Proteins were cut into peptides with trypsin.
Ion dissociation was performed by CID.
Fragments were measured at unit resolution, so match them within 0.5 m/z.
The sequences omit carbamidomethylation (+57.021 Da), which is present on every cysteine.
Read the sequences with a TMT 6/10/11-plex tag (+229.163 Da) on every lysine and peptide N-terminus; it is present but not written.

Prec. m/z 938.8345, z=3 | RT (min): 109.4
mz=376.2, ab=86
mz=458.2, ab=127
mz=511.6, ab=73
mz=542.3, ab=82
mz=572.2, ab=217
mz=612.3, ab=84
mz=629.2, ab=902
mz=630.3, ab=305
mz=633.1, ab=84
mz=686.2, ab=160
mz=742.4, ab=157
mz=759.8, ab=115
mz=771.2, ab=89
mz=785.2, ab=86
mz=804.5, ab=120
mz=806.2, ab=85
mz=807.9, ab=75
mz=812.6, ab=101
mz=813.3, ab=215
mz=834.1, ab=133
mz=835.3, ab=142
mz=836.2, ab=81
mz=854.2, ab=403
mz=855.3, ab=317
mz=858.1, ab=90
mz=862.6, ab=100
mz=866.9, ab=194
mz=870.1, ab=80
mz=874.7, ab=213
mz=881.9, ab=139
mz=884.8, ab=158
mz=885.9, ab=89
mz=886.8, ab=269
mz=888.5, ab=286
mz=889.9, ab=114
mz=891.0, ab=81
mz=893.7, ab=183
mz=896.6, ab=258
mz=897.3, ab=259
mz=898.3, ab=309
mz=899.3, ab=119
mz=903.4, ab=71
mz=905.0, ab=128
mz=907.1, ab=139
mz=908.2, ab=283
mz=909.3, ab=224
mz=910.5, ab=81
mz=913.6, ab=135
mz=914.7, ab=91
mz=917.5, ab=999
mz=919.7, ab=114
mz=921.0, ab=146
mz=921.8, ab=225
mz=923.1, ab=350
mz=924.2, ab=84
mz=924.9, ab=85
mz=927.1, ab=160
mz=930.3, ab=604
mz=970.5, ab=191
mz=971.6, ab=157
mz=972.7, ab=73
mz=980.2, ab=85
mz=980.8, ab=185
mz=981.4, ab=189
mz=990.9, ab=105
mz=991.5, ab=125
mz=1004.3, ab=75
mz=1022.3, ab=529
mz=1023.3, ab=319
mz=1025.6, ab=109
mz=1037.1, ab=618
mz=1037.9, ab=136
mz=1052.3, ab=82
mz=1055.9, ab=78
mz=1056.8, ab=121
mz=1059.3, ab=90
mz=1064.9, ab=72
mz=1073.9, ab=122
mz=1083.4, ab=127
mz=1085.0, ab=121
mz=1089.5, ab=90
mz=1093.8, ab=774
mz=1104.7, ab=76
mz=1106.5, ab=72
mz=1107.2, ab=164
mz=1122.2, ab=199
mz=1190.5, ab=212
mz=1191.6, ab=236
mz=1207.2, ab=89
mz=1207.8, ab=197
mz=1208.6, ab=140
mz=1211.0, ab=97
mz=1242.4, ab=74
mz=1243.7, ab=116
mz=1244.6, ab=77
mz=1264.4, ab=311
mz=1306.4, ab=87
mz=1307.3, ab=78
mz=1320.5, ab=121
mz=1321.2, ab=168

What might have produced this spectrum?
{"TEPEPAPAPAPEEWLDILGNGLLR": "very high"}

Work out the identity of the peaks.
y6 at 629.2, b18++ at 1093.8, b17++ at 1037.1, b8 at 1022.3, b6 at 854.2, b15++ at 923.1, b8 isotope at 1023.3, b22++ at 1264.4, y6 isotope at 630.3, y5 at 572.2, b10 at 1190.5, b19++ at 1122.2, y9 at 970.5, y18++ or b16++ at 980.8, b4 at 686.2, y7 at 742.4, y4 at 458.2, y10 at 1083.4, b23++ at 1320.5, y20-H2O++ at 1055.9, b8-H2O at 1004.3, y23++ at 1242.4, b8++ at 511.6, y20++ at 1064.9

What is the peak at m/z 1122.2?
The m/z 1122.2 peak is b19++, meaning the first 19 residues (TEPEPAPAPAPEEWLDILG), charge 2+.

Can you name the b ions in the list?
b4, b6, b8, b10, b15, b17, b18, b19, b22 and b23.